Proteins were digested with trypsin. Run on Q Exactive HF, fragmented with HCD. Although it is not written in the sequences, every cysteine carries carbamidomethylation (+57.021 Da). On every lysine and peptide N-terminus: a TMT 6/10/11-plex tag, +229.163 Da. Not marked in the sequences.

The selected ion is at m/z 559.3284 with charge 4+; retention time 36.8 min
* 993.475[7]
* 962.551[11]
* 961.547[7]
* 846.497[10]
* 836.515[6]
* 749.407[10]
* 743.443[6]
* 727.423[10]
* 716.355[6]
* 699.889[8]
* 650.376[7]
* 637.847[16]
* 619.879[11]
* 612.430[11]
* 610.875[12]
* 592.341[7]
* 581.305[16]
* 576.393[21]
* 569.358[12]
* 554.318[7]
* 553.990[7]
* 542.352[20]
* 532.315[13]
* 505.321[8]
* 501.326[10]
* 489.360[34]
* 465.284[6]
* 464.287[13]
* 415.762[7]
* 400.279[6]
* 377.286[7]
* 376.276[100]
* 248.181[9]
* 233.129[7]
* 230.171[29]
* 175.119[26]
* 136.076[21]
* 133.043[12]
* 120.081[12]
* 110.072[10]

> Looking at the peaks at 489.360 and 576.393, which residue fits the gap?
The peaks are 87.033 apart, matching serine (S) with residue mass 87.032.

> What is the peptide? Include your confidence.
KNEPPLTCPYSLK
Estimated confidence: 0.99

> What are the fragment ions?
133.043 immonium C(cam), 136.076 immonium Y, 230.171 intact tag, 376.276 y1, 415.762 b3^2, 464.287 b4^2, 489.360 y2, 569.358 b6^2, 576.393 y3, 610.875 b7-H2O^2, 619.879 b7^2, 699.889 b8^2, 836.515 y5

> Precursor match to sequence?
The calculated m/z is 559.3260, so the error is +4.3 ppm.

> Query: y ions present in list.
y1, y2, y3 and y5.

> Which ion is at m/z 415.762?
Ion b3^2 is the peak at m/z 415.762: the first 3 residues (KNE), charge 2+.